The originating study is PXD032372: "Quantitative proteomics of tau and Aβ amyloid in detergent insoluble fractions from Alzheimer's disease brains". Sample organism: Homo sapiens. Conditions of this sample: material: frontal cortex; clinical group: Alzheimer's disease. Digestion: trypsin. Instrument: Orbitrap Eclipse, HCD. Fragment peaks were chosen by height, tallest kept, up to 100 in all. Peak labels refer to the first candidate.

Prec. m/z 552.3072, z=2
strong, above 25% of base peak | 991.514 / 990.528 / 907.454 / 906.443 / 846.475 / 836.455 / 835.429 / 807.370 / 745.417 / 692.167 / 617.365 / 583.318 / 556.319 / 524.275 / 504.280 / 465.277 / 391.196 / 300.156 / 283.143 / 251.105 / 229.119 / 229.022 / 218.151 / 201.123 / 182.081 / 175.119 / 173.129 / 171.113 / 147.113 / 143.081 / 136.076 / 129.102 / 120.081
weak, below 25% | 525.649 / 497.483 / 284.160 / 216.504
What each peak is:
175.12: y1
391.20: y3
504.28: y4
617.37: y5
745.42: y6
846.48: y7
990.53: y9
171.11: b2
583.32: b6-NH3
Rank 1: LGSTQLLSER, firm, 99%
Modifications: none | Calculated mass: 1102.5982 Da | Mass error: +1.5 ppm | Backbone bonds with an ion: 8 of 9 | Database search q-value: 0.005 | Taxon: Homo sapiens | Observed mass: 1102.600 Da | Order not fixed by the main ion series: S8-E9